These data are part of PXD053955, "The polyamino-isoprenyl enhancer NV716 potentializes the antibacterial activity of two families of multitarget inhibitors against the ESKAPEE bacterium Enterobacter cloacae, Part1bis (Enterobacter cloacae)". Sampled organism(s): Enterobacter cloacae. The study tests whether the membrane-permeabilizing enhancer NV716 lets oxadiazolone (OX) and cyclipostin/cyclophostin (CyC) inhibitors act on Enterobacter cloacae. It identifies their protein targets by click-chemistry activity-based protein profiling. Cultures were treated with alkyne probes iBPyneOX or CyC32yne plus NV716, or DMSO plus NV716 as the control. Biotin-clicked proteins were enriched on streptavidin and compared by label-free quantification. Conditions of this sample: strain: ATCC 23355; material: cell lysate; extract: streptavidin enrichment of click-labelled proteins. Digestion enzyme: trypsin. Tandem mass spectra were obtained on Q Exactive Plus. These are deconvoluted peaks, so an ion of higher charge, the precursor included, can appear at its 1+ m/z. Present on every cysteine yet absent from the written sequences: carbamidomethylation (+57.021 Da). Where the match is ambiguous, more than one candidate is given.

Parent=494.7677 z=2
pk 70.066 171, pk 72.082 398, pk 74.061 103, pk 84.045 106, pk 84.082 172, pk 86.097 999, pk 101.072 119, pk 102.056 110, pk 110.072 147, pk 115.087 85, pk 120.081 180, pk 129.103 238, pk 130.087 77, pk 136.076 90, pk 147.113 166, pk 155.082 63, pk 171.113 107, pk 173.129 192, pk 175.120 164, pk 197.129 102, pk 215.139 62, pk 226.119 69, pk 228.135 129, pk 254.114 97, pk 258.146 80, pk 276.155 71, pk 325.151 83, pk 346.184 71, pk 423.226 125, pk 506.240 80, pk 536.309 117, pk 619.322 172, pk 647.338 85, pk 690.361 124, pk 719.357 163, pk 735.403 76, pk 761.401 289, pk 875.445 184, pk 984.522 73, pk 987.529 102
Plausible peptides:
* LNAAIEAMR: almost certain
Formula: C41H73N13O13S; Theoretical neutral mass: 987.5172 Da; Cleavages seen: 6 of 8; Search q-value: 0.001; Taxon: Enterobacter cloacae
Fragment matches:
  84.045 imm E-H2O
  86.097 imm L/I
  102.056 imm E
  175.120 y_1
  228.135 b_2
  506.240 y_4
  619.322 y_5
  690.361 y_6
  761.401 y_7
  875.445 y_8